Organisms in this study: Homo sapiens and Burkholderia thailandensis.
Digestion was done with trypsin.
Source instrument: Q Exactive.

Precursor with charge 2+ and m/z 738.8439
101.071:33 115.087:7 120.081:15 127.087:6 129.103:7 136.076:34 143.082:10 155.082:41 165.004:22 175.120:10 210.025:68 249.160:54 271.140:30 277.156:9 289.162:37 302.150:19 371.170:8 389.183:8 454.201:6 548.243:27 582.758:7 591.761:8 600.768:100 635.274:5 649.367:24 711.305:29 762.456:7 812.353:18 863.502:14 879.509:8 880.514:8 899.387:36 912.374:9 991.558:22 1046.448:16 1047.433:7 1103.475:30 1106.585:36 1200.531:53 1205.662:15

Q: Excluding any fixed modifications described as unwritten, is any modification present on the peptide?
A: No modification to report.

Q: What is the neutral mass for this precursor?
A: The m/z less the proton mass (1.00728), all multiplied by 2, is 1475.673 Da.

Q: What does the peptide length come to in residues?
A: A total of 13 residues.

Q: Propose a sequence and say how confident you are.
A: YIPGFSTYGSDNR
Probability correct: 99%
Runners-up: none close

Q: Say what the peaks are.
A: 175.120 = y_1; 289.162 = y_2; 548.243 = y_5; 711.305 = y_6; 812.353 = y_7; 899.387 = y_8; 1046.448 = y_9; 1103.475 = y_10; 1200.531 = y_11; 600.768 = y_11^2; 277.156 = b_2; 591.761 = y_11-H2O^2; 249.160 = a_2; 127.087 = int PG-CO; 155.082 = int PG; 302.150 = int PGF; 389.183 = int PGFS; 120.081 = imm. F; 136.076 = imm. Y